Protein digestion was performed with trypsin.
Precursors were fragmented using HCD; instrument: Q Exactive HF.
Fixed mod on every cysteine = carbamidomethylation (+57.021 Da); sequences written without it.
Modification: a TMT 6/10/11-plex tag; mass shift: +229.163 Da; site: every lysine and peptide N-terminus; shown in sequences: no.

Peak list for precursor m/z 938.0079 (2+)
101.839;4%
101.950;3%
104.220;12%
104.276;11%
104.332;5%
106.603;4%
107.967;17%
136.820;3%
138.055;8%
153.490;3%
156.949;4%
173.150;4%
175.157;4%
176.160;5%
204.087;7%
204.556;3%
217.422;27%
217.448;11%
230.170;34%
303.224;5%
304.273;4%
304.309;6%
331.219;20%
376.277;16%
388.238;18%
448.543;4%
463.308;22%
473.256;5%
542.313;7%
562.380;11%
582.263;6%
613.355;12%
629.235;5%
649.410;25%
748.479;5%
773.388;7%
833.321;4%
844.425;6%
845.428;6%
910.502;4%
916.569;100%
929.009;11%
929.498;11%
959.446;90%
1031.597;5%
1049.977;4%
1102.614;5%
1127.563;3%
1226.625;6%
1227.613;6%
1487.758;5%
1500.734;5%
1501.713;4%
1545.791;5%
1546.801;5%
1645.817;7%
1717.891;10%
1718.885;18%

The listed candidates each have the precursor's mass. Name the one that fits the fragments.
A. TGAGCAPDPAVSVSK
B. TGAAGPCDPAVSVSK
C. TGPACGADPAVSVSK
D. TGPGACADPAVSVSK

Option D.

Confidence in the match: 99%
Labelled peaks: 230.170: whole tag | 303.224: a1 | 331.219: b1 | 376.277: y1 | 388.238: b2 | 463.308: y2 | 542.313: b4 | 562.380: y3 | 613.355: b5 | 649.410: y4 | 748.479: y5 | 773.388: b6 | 844.425: b7 | 845.428: b7 isotope | 916.569: y7 | 929.009: precursor-H2O++ | 929.498: precursor-NH3++ | 959.446: b8 | 1031.597: y8 | 1102.614: y9 | 1226.625: b11 | 1487.758: y13